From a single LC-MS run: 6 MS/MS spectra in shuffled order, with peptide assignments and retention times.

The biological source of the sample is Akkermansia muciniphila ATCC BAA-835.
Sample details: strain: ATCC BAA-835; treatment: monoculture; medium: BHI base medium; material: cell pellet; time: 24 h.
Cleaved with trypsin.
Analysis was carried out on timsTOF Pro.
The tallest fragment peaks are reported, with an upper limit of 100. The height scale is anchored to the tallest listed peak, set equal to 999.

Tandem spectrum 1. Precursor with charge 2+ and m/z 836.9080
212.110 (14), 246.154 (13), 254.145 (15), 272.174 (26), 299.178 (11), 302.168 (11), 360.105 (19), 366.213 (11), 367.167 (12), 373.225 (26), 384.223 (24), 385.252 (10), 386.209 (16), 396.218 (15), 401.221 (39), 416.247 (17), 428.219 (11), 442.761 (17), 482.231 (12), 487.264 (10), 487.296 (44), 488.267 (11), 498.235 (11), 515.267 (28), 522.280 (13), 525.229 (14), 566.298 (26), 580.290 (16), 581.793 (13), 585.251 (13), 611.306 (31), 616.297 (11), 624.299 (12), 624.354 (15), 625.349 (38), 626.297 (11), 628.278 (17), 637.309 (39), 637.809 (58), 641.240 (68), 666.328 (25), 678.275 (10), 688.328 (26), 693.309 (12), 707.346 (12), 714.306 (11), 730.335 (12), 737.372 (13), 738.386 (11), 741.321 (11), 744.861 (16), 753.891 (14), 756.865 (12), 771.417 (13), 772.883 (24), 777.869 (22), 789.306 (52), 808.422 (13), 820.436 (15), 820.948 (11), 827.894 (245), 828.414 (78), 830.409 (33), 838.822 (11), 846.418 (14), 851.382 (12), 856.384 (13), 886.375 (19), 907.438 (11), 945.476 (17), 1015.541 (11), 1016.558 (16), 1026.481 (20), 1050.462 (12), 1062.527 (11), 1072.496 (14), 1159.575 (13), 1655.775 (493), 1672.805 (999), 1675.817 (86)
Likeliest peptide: QGIEDDMLFHAAVAR
Estimated confidence: near certain, 99%
Ions assigned: y2 = 246.15, y7 2+ = 386.21, b4 = 428.22, y8 2+ = 442.76, y5 = 487.30, b5-H2O = 525.23, b10-NH3 2+ = 585.25, y6 = 624.35, b6-NH3 = 641.24, y7 = 771.42, y14 2+ = 772.88, b7 = 789.31, prec-H2O 2+ = 827.89, y9 = 1015.54, prec = 1672.81
Retention time: 18.6 min

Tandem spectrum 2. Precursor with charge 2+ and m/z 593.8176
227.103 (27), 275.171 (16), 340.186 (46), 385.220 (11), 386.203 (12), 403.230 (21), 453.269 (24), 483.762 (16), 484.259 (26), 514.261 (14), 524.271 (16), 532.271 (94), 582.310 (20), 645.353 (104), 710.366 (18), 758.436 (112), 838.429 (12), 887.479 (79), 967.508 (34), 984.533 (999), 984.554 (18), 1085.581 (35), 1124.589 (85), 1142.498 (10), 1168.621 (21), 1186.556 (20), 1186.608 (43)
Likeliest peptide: TTPELIEQQK
Estimated confidence: near certain, 99%
Ions assigned: int. PE = 227.10, y2 = 275.17, int. PEL = 340.19, y3-H2O = 385.22, y3-NH3 = 386.20, y3 = 403.23, int. PELI = 453.27, y8-H2O 2+ = 483.76, y8-NH3 2+ = 484.26, y4-H2O = 514.26, b5-H2O = 524.27, y4 = 532.27, int. PELIE = 582.31, y5 = 645.35, int. PELIEQ = 710.37, y6 = 758.44, y7 = 887.48, y8-NH3 = 967.51, y8 = 984.53, y9 = 1085.58
Retention time: 11.8 min

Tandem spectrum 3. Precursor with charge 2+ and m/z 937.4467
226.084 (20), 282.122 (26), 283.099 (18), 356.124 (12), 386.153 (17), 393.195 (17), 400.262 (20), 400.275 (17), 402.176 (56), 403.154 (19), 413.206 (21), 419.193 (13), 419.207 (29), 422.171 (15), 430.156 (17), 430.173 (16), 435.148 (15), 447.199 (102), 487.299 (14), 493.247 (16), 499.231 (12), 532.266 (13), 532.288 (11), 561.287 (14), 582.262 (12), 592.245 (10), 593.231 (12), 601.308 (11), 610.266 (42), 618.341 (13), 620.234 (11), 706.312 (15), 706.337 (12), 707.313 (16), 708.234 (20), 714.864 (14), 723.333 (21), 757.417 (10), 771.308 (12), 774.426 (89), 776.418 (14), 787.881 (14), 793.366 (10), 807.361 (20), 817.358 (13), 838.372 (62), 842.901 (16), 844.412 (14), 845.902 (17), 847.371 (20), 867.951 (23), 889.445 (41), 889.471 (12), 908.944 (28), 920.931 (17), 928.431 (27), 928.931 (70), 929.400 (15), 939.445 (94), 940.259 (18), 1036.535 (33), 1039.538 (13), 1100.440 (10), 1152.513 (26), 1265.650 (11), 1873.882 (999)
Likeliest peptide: GNQFYLDFDGVMSRPK
Estimated confidence: near certain, 99%
Ions assigned: b3-H2O = 282.12, b3-NH3 = 283.10, y3 = 400.26, int. FDGV = 419.19, b4-NH3 = 430.17, int. DFDG = 435.15, b4 = 447.20, y4 = 487.30, a5 = 582.26, b5-H2O = 592.25, b5-NH3 = 593.23, y5-NH3 = 601.31, b5 = 610.27, y5 = 618.34, b6-NH3 = 706.31, b6 = 723.33, y7-NH3 = 757.42, y7 = 774.43, y13 2+ = 787.88, b14-NH3 2+ = 807.36, b7 = 838.37, y14-H2O 2+ = 842.90, y8 = 889.45, y15 2+ = 908.94, prec-H2O 2+ = 928.43, prec-NH3 2+ = 928.93, y9 = 1036.54, prec = 1873.88
Retention time: 20.3 min

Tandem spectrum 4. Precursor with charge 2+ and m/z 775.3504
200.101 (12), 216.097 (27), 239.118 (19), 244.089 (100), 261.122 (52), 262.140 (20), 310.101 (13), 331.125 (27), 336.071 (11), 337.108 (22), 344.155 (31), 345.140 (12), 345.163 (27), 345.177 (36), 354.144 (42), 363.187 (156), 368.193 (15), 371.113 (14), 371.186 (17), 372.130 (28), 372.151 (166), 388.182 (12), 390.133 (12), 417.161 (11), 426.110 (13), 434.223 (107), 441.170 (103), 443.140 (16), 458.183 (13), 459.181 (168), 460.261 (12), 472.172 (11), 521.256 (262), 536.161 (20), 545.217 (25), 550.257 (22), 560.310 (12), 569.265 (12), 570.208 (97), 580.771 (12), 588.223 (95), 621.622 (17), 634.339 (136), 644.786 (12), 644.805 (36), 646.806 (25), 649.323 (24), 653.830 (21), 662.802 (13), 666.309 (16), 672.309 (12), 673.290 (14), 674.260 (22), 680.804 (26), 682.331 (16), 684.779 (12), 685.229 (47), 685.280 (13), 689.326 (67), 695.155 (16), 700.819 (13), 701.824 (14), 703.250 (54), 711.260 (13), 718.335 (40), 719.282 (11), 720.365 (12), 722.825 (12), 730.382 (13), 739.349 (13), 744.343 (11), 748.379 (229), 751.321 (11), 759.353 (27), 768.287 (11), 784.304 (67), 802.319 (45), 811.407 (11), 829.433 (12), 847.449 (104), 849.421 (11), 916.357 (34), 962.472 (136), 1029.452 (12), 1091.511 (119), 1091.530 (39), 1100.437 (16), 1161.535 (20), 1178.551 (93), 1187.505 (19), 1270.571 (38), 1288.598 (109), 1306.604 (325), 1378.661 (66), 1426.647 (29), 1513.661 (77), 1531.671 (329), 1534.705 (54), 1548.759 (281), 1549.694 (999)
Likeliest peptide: DGAQSEDVNLSATDK
Estimated confidence: near certain, 99%
Ions assigned: int. AQ = 200.10, a3 = 216.10, b3 = 244.09, y2 = 262.14, a4 = 344.16, int. QSE = 345.14, y3-H2O = 345.18, b4-H2O = 354.14, y3 = 363.19, b4 = 372.15, y4 = 434.22, b5-H2O = 441.17, b5 = 459.18, y5 = 521.26, b6-H2O = 570.21, y11-H2O 2+ = 580.77, b6 = 588.22, y6 = 634.34, y12-H2O 2+ = 644.81, y13-NH3 2+ = 680.80, b7-H2O = 685.23, y13 2+ = 689.33, b7 = 703.25, y7-H2O = 730.38, y7 = 748.38, b8-H2O = 784.30, b8 = 802.32, y8-H2O = 829.43, y8 = 847.45, b9 = 916.36, y9 = 962.47, b10 = 1029.45, y10 = 1091.53, y11-NH3 = 1161.54, y11 = 1178.55, b12 = 1187.51, b13-H2O = 1270.57, y12-H2O = 1288.60, y12 = 1306.60, prec = 1549.69
Retention time: 10.5 min

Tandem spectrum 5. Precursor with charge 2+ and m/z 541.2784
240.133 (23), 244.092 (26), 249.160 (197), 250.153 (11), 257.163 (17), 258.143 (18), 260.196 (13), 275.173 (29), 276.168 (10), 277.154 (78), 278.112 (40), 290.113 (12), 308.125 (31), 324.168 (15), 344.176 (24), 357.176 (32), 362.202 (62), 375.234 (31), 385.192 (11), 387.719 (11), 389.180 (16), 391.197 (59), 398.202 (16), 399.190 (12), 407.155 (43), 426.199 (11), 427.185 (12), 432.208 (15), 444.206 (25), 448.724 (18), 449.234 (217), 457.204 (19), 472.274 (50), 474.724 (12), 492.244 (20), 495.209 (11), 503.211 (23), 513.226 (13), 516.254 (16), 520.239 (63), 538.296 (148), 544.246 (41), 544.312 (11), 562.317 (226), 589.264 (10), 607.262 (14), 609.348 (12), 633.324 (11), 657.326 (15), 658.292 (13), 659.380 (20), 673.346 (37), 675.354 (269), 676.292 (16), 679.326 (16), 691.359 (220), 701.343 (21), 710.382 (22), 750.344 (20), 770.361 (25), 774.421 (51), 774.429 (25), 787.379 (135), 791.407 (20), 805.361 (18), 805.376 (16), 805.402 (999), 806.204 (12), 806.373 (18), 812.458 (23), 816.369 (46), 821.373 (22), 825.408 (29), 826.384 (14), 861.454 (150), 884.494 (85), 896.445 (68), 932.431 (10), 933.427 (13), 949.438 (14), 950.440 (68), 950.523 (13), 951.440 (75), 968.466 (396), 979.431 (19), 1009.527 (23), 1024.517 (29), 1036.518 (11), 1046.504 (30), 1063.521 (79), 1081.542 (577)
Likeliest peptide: IYNELSSQK
Estimated confidence: near certain, 99%
Ions assigned: int. NE = 244.09, a2 = 249.16, y2-H2O = 257.16, y2-NH3 = 258.14, y2 = 275.17, b2 = 277.15, int. YN = 278.11, int. NEL = 357.18, y3 = 362.20, b3 = 391.20, int. YNE = 407.16, y4-NH3 = 432.21, int. NELS = 444.21, y4 = 449.23, a4 = 492.24, b4-NH3 = 503.21, b4 = 520.24, y5-H2O = 544.31, y5 = 562.32, b5 = 633.32, y6-H2O = 673.35, y6 = 691.36, y7 = 805.40, y8-NH3 = 951.44, y8 = 968.47
Retention time: 9.9 min

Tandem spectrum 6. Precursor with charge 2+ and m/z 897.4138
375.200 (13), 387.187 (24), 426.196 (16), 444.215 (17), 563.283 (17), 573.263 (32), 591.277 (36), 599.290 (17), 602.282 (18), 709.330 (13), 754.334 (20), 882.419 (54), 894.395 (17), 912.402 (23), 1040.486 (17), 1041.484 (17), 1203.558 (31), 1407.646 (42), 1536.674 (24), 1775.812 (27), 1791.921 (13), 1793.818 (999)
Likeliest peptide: GTVEGFYGTPWSHEAR
Estimated confidence: near certain, 99%
Ions assigned: y3 = 375.20, b4 = 387.19, b5-H2O = 426.20, b5 = 444.22, a6 = 563.28, b6-H2O = 573.26, b6 = 591.28, y5 = 599.29, y10 2+ = 602.28, b7 = 754.33, y7 = 882.42, b9-H2O = 894.40, b9 = 912.40, y9 = 1040.49, y9 M+1 = 1041.48, y10 = 1203.56, y12 = 1407.65, y13 = 1536.67, prec = 1793.82
Retention time: 16.5 min